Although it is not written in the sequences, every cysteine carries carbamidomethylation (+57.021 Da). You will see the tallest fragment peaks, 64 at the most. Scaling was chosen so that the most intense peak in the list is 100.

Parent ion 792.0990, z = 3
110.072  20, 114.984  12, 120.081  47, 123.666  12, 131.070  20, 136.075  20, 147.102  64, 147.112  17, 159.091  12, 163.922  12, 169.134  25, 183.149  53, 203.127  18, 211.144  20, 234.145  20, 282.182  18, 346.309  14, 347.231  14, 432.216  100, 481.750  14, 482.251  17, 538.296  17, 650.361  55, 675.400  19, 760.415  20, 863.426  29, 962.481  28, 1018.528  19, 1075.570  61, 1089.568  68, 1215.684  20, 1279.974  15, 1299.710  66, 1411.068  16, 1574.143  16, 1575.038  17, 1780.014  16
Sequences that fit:
1. VPTADLEHVLPLAEDVTNILSK - 90%
PTMs: none
Theoretical neutral mass: 2373.2791 Da
Protein match: Vitamin D-binding protein (GC, F6WR51)
Position in protein: 259-280
Observed mass: 2373.275 Da
Fragment matches:
110.072	imm H
147.112	y1
169.134	a2
183.149	int. LP-CO
211.144	int. LP
234.145	y2
282.182	int. PLA
347.231	y3
432.216	b8 2+
481.750	b9 2+
482.251	b9 2+ isotope
538.296	b10 2+
650.361	y12 2+
675.400	y6
863.426	b8
962.481	b9
1018.528	y9
1075.570	b10
1089.568	y10
1299.710	y12

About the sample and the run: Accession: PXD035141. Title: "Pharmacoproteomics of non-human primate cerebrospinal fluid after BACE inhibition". Organism(s): Macaca mulatta. Pharmacoproteomics of rhesus macaque cerebrospinal fluid after a single oral dose of the BACE inhibitor MBI-4 or vehicle, to find in vivo BACE1 substrates. CSF was sampled before dosing and at 12 and 24 h after dosing, with three animals per dose level. Experimental condition: material: cerebrospinal fluid. Proteins were digested with trypsin. Mass spectrometer: Q Exactive. Fragmentation method: HCD.